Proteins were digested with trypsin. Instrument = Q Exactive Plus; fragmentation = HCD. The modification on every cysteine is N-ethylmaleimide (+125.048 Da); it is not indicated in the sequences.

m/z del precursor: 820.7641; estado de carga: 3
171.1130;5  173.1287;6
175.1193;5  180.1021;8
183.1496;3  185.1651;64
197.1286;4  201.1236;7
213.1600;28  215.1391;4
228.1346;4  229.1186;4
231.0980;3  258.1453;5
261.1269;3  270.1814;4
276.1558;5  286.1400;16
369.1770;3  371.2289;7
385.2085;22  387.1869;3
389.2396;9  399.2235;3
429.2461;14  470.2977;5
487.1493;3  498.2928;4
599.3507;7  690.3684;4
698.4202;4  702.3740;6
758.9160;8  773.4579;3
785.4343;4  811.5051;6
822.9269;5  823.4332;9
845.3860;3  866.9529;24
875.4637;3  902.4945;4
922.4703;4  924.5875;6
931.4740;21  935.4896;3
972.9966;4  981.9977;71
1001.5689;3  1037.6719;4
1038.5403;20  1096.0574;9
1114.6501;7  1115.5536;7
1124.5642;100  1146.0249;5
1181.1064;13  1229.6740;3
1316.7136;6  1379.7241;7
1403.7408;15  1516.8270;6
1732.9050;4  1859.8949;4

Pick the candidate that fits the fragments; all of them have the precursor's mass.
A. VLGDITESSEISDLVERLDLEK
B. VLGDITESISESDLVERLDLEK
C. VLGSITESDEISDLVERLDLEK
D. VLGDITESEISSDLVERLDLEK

D
b and y ions matched in the spectrum: 23 for A, 23 for B, 15 for C and 26 for D.

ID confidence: very strong, 99%
Ion assignments:
- 171.1130: internal LG
- 173.1287: internal IS-CO
- 185.1651: a2
- 197.1286: internal IT-H2O
- 201.1236: internal IS
- 213.1600: b2
- 215.1391: internal IT
- 229.1186: internal DI
- 231.0980: internal TE
- 258.1453: y2-H2O
- 270.1814: b3
- 276.1558: y2
- 286.1400: internal LGD
- 371.2289: y3-H2O
- 385.2085: b4
- 387.1869: internal GDIT
- 389.2396: y3
- 399.2235: internal LGDI
- 470.2977: a5
- 498.2928: b5
- 702.3740: y12 2+
- 758.9160: y13 2+
- 773.4579: y6
- 823.4332: y14 2+
- 866.9529: y15 2+
- 902.4945: y7
- 922.4703: b17 2+
- 931.4740: y16 2+
- 972.9966: y17-H2O 2+
- 981.9977: y17 2+
- 1001.5689: y8
- 1038.5403: y18 2+
- 1096.0574: y19 2+
- 1114.6501: y9
- 1115.5536: y20-H2O 2+
- 1124.5642: y20 2+
- 1181.1064: y21 2+
- 1229.6740: y10
- 1316.7136: y11
- 1403.7408: y12
- 1516.8270: y13
- 1732.9050: y15